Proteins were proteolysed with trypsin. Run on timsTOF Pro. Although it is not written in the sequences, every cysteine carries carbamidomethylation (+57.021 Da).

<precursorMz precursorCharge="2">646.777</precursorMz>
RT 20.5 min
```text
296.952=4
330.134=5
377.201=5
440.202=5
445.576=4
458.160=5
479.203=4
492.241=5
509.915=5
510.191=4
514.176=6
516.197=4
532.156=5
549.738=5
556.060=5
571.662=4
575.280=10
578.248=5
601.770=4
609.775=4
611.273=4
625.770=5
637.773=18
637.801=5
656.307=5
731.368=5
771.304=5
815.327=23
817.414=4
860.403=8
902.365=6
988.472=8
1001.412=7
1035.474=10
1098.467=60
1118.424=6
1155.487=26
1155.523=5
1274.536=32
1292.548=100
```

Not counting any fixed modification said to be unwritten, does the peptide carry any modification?
None to report.

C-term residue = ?
It is arginine (R).

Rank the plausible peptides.
- HGPWCYTTDR (high, 99%)

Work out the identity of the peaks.
y4 at 492.241, y6 at 815.327, y7 at 1001.412, y8 at 1098.467, y8++ at 549.738, y9 at 1155.487, y9++ at 578.248, b7 at 902.365, prec-H2O++ at 637.773, prec at 1292.548

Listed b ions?
b7.

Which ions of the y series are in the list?
y4, y6, y7, y8 and y9.

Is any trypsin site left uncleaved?
None were missed.

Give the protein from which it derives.
Macrophage stimulating 1 (A0A8C1PLP4, Cyprinus carpio), residues 423 to 432 (other genes whose proteins hold it: 7).